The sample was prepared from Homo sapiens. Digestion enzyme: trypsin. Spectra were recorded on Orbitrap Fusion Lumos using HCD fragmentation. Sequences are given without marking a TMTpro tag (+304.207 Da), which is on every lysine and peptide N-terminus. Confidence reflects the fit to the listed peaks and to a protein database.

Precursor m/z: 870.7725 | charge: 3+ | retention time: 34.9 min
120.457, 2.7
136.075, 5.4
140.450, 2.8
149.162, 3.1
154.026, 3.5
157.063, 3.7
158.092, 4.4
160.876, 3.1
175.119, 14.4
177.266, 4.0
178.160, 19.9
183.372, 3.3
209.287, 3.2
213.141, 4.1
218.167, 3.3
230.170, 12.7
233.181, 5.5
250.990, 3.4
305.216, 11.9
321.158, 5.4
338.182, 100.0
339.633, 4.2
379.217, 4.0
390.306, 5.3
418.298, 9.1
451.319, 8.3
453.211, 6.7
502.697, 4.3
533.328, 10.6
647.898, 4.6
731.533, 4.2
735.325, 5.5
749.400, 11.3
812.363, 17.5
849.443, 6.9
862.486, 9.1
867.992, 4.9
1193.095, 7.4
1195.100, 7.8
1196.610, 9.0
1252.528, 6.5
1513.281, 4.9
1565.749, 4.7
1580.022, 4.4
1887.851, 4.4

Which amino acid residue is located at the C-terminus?
R (arginine).

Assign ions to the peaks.
338.182 y(2)+, 812.363 y(6)+, 175.119 y(1)+, 305.216 whole tag, 749.400 b(4)+, 533.328 b(2)+, 418.298 b(1)+, 862.486 b(5)+, 849.443 precursor-CH4SO+++, 453.211 y(3)+, 1252.528 y(10)-CH4SO+, 321.158 y(2)-NH3+, 136.075 Y immonium, 390.306 a(1)+, 647.898 b(6)++, 158.092 y(1)-NH3+

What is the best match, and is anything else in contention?
LDSELKNM(+15.99)QDMVEDYR (prob. 0.98)

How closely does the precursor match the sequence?
-0.2 ppm, based on a calculated m/z of 870.7727.

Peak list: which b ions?
b1, b2, b4, b5 and b6.